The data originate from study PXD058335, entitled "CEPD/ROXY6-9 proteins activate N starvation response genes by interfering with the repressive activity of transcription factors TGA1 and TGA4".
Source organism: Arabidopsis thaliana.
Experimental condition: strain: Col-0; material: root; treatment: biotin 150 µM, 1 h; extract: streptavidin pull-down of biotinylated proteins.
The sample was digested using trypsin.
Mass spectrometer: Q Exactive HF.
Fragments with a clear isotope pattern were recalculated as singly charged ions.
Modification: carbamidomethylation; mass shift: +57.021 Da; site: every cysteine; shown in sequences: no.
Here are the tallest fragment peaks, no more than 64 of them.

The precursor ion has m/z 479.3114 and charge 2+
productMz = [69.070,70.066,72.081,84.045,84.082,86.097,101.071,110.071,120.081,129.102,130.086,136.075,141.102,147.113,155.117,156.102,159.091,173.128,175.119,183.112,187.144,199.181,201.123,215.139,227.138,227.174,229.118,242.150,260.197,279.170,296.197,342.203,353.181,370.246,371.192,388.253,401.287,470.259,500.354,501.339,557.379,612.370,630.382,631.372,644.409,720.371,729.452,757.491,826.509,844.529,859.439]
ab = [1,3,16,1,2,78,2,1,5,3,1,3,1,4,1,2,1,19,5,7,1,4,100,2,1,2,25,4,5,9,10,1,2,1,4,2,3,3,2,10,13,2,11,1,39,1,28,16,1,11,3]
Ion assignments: 175.119 y(1) +R, 401.287 y(3) +IL, 500.354 y(4) +V, 557.379 y(5) +G, 644.409 y(6) +S, 757.491 y(7) +I, 844.529 y(8) +S, 201.123 b(2) +LS, 370.246 y(7)-H2O(2+), 826.509 y(8)-H2O, 183.112 b(2)-H2O, 296.197 b(3)-H2O, 173.128 a(2), 199.181 internal IL-CO, 227.174 internal IL, 72.081 imm. V, 86.097 imm. L/I
Suggested sequence: LSISGVILR, 90%
Mods: none
Formula: C43H80N12O12
Error: +6.7 ppm
Neutral mass: 956.608 Da
Stretches of unproven order: none